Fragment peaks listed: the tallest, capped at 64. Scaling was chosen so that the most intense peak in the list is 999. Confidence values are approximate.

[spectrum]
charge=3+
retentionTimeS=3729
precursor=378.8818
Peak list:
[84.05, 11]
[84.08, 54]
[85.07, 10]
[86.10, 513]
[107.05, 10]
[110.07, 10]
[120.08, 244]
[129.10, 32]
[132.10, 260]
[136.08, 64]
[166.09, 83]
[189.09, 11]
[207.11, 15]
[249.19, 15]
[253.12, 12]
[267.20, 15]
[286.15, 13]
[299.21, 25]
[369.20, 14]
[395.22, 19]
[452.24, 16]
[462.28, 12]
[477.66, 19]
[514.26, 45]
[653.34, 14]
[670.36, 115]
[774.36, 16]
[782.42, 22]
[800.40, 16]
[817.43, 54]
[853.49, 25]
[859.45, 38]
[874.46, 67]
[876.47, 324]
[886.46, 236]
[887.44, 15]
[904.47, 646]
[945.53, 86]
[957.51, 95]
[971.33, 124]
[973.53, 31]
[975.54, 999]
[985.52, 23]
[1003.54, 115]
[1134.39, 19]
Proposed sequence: RELDRFSVL, confident
Mods: none
Molecular formula: C50H83N15O15
Monoisotopic mass: 1133.6193 Da
Share of listed intensity explained: 79%
Cleavages seen: 6 of 8
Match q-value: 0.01
Source protein: FAST kinase domain-containing protein 2, mitochondrial (FASTKD2, Q9NYY8)
Location: 335-343
Taxon: Homo sapiens
Observed mass: 1133.624 Da
Labelled peaks: 975.54 [a8] | 904.47 [b7] | 86.10 [Imm-L/I] | 876.47 [a7] | 132.10 [y1] | 120.08 [Imm-F] | 886.46 [b7-H2O] | 670.36 [b5] | 1003.54 [b8] | 817.43 [b6] | 514.26 [b4] | 985.52 [b8-H2O] | 800.40 [b6-NH3] | 887.44 [b7-NH3] | 653.34 [b5-NH3] | 286.15 [b2] | 84.05 [Imm-E-H2O]

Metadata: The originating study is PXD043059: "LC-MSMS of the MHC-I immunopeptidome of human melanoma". Biological source: Homo sapiens. Recorded for this sample: extract: MHC class I immunoprecipitated peptides. A protease was not used on the sample before the peptides were measured. The data come from orbitrap.